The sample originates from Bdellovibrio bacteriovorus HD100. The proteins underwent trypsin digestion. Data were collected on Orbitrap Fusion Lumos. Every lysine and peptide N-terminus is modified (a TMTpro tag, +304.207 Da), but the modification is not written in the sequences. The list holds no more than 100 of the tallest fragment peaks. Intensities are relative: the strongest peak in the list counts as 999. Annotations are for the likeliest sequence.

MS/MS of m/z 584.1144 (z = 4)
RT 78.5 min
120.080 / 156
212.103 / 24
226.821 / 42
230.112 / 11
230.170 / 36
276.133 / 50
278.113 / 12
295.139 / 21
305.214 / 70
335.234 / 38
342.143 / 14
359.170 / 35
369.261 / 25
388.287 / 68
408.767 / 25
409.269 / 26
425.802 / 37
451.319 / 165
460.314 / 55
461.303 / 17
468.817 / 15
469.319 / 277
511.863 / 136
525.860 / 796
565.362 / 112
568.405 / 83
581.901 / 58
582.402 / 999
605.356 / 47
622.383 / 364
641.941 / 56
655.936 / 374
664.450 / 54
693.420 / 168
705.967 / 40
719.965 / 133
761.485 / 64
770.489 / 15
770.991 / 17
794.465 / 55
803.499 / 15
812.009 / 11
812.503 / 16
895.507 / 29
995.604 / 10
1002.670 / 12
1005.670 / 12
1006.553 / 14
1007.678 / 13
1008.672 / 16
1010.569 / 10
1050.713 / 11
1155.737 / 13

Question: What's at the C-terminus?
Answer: K, that is, lysine.

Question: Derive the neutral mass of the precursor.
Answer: A neutral mass of 2332.428 Da follows from (m/z − 1.00728) × 4.

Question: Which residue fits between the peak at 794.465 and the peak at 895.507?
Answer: A difference of 101.042 is observed; it matches threonine (T), residue mass 101.048.

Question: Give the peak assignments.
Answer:
582.402: b5++
525.860: b4++
655.936: b6++
622.383: y3+
469.319: b3++
693.420: y4+
451.319: y1+
120.080: immonium F
719.965: b7++
565.362: y2+
305.214: whole tag
761.485: b8-H2O++
460.314: b3-H2O++
794.465: y5+
276.133: int. FQ
605.356: y3-NH3+
425.802: b2++
895.507: y6+
369.261: b1++
212.103: int. QT-H2O
770.991: b8++ isotope
812.503: b9-NH3++
770.489: b8++
1006.553: y7-NH3+
1050.713: b4+
230.112: int. QT
812.009: b9-H2O++

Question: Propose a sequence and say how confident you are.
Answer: KLSIIFQTTAGNK [99%]

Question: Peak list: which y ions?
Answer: y1, y2, y3, y4, y5 and y6.

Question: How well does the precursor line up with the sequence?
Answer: Since the calculated m/z is 584.1148, the error works out to -0.6 ppm.